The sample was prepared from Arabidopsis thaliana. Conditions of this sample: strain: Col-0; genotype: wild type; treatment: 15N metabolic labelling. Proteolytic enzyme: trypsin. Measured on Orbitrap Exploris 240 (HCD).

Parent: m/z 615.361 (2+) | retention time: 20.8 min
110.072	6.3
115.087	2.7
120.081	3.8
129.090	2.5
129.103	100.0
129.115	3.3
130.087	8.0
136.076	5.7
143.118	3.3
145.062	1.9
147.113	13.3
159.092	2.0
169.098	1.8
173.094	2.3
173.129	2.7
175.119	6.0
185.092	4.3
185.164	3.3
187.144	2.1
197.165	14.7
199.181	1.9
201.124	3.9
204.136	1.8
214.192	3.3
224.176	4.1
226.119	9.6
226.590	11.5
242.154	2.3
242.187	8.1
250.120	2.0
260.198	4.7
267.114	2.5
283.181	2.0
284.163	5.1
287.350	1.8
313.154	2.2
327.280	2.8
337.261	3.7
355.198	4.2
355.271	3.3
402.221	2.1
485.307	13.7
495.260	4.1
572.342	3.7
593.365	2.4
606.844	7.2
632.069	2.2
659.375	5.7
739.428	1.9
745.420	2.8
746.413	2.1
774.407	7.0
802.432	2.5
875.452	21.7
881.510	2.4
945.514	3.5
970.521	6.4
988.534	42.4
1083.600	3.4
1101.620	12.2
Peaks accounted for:
  147.113 y1 +K
  260.198 y2 +L
  485.307 y4 +PQ
  572.342 y5 +S
  659.375 y6 +S
  774.407 y7 +D
  875.452 y8 +T
  988.534 y9 +L
  1101.620 y10 +I
  242.187 b2 +KI
  355.271 b3 +L
  745.420 b7
  970.521 b9 +PQ
  1083.600 b10 +L
  129.103 y1-H2O
  130.087 y1-NH3
  224.176 b2-H2O
  337.261 b3-H2O
  214.192 a2
  327.280 a3
  606.844 p-NH3++
  185.092 int(SP)
  226.119 int(PQ)
  313.154 int(SPQ)
Suggested sequence: KILTDSSPQLK, 99%
Cleavages seen: 9 of 10 | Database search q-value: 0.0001